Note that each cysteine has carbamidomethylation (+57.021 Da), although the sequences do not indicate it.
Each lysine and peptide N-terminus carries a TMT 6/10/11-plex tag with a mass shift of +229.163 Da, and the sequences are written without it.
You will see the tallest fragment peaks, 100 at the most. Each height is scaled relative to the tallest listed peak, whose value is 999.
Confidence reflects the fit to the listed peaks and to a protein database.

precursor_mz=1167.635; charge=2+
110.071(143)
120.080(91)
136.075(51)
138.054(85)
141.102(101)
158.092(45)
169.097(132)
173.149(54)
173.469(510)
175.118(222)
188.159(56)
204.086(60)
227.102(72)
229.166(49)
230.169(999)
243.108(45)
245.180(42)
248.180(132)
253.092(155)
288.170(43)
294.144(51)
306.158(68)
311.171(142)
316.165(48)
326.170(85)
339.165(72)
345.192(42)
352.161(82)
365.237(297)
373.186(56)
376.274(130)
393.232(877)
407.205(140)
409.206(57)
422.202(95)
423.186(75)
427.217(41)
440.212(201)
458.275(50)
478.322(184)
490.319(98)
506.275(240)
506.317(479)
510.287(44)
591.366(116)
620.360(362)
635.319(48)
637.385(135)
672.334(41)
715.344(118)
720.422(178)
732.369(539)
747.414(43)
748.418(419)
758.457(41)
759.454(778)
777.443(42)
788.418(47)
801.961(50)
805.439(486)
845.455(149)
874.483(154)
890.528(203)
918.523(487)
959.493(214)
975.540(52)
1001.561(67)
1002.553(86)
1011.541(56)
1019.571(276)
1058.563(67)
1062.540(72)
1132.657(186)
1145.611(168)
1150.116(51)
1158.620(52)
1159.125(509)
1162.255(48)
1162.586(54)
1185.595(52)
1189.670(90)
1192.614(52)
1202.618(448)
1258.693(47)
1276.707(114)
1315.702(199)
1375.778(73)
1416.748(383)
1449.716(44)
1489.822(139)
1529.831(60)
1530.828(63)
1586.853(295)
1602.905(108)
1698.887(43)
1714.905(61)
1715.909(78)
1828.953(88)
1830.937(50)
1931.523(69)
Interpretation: YINQGITLGSVNLPEVTMR [99%]
Modified residues: only the fixed ones
Chemical formula: C100[13C]4H173N26[15N]O31S
Share of listed intensity explained: 68%
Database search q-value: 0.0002
Protein match: 2-oxoglutarate reductase (CTHT_0028080, G0S7G7)
Neutral mass: 2333.255 Da
Order taken from the database: none
Peak identities:
* 175.118 = y1
* 306.158 = y2
* 407.205 = y3
* 506.275 = y4
* 635.319 = y5
* 732.369 = y6
* 845.455 = y7
* 959.493 = y8
* 1058.563 = y9
* 1202.618 = y11
* 1315.702 = y12
* 1416.748 = y13
* 1529.831 = y14
* 1586.853 = y15
* 1714.905 = y16
* 1828.953 = y17
* 393.232 = b1
* 506.317 = b2
* 620.360 = b3
* 748.418 = b4
* 805.439 = b5
* 918.523 = b6
* 1019.571 = b7
* 1132.657 = b8
* 1189.670 = b9
* 1276.707 = b10
* 1375.778 = b11
* 1489.822 = b12
* 1602.905 = b13
* 158.092 = y1-NH3
* 715.344 = y6-NH3
* 1185.595 = y11-NH3
* 788.418 = b5-NH3
* 1001.561 = b7-H2O
* 1002.553 = b7-NH3
* 1258.693 = b10-H2O
* 365.237 = a1
* 478.322 = a2
* 720.422 = a4
* 777.443 = a5
* 890.528 = a6
* 1158.620 = precursor-H2O^2+
* 1159.125 = precursor-NH3^2+
* 227.102 = int. PE
* 243.108 = int. NQ
* 326.170 = int. PEV
* 427.217 = int. PEVT
* 136.075 = immonium Y
* 230.169 = cleaved tag
* 1530.828 = y14 13C
* 1715.909 = y16 13C

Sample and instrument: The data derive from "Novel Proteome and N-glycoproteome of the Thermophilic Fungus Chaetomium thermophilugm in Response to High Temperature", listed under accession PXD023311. Derived from Thermochaetoides thermophila. The sample: strain: CGMCC 3.17990; material: mycelium; medium: CCM medium; time: 3 days growth; temperature: 30, 50 and 55 °C mixed in one TMT set; fraction: 3. Digestion of the proteins employed trypsin. Which instrument and fragmentation? Q Exactive Plus and HCD.